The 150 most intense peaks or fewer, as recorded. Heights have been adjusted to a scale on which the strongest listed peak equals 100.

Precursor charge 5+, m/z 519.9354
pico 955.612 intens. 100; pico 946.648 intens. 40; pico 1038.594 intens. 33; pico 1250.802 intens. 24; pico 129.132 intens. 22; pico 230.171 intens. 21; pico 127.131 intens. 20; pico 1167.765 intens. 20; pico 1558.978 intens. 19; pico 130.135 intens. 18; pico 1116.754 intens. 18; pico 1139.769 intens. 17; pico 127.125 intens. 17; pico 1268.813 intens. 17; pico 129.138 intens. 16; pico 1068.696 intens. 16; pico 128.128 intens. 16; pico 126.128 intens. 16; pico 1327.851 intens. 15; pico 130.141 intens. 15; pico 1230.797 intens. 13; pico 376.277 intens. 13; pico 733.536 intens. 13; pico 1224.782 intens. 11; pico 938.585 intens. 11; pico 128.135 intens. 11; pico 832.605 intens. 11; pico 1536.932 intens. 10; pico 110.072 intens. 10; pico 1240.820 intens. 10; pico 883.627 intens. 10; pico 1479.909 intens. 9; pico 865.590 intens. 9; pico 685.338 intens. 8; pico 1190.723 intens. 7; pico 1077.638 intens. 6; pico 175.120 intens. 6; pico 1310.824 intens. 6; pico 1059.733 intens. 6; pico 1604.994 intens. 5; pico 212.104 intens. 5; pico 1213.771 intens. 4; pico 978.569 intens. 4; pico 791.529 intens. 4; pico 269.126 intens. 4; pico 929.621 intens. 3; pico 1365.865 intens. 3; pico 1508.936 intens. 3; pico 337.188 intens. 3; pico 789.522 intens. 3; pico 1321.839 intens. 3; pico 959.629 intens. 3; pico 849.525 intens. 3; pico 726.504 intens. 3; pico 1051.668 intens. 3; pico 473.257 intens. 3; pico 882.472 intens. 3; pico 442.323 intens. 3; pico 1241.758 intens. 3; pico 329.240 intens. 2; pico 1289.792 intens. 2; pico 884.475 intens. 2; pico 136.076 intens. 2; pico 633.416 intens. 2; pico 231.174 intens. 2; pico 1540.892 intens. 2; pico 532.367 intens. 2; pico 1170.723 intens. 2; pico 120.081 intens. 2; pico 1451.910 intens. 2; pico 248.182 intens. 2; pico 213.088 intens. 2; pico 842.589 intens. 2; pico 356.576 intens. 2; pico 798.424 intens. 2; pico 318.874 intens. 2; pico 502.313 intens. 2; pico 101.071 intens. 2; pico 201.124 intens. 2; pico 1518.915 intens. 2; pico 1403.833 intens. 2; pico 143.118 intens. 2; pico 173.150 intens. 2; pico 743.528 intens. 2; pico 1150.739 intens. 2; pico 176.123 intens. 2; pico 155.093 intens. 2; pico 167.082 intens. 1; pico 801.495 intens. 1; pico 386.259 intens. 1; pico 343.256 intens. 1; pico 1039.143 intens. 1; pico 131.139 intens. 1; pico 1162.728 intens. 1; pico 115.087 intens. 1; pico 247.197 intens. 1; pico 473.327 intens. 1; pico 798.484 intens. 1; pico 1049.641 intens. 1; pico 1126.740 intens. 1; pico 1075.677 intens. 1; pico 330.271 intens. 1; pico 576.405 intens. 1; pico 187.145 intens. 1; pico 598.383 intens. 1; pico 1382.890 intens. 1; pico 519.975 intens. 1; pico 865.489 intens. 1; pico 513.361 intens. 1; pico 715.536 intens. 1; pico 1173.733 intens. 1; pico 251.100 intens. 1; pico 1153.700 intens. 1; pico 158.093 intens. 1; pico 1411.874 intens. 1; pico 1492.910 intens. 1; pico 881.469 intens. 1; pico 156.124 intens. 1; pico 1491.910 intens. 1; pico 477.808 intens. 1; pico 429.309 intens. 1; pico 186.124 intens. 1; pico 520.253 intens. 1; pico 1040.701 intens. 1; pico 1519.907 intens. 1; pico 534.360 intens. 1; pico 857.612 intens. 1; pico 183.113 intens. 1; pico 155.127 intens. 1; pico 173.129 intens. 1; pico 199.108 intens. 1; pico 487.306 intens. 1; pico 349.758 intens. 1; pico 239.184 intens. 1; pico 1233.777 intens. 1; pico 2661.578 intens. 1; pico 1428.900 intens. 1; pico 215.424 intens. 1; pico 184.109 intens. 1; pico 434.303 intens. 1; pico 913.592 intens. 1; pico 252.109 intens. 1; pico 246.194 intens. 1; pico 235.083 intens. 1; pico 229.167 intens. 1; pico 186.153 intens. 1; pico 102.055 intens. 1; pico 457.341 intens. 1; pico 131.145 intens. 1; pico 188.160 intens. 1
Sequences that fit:
1. [TMT6plex]-RK[TMT6plex]PDIVTPNGLNVK[TMT6plex]K[TMT6plex] (0.99)
Modified residues: a TMT 6/10/11-plex tag on the N-terminus, a TMT 6/10/11-plex tag on K2, a TMT 6/10/11-plex tag on K14 and a TMT 6/10/11-plex tag on K15
Molecular formula: C106[13C]16H211N27[15N]4O29
Calculated mass: 2594.6407 Da
Error: -0.0 ppm
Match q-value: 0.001
Organism: Homo sapiens
Measured neutral mass: 2594.641 Da
Annotation:
126.128	reporter
127.125	reporter
127.131	reporter
128.128	reporter
128.135	reporter
129.132	reporter
129.138	reporter
130.135	reporter
130.141	reporter
131.139	reporter
131.145	reporter
173.129	internal VT-CO
183.113	internal VT-H2O
184.109	internal PN-CO
199.108	internal TP
201.124	internal VT
212.104	internal PN
213.088	internal PD
230.171	intact tag
231.174	intact tag isotope
269.126	internal PNG
376.277	y1
715.536	a2
726.504	b2-NH3
733.536	y2
743.528	b2
832.605	y3
929.621	y4-NH3
938.585	b4-NH3
946.648	y4
955.612	b4
1040.701	a5
1051.668	b5-NH3
1059.733	y5
1068.696	b5
1116.754	y6
1139.769	a6
1150.739	b6-NH3
1167.765	b6
1213.771	y7-NH3
1230.797	y7
1240.820	a7
1250.802	b7-H2O
1268.813	b7
1310.824	y8-NH3
1327.851	y8
1365.865	b8
1411.874	y9-NH3
1428.900	y9
1451.910	a9
1479.909	b9
1508.936	a10
1518.915	b10-H2O
1519.907	b10-H2O isotope
1536.932	b10

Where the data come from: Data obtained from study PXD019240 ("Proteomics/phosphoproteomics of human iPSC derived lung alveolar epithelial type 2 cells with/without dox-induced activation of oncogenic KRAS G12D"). The biological material was derived from Homo sapiens. Conditions of this sample: strain: iPSC line with NKX2-1 GFP and SFTPC tdTomato reporters; material: iPSC-derived alveolar epithelial type 2 cells; genotype: doxycycline-inducible KRAS G12D in AAVS1; extract: whole proteome; tmt mix: doxycycline vs vehicle. Protein cleavage by trypsin. Data were collected on Q Exactive HF-X. The peak lists were processed by MaxQuant, which moves fragments of known charge to their 1+ m/z.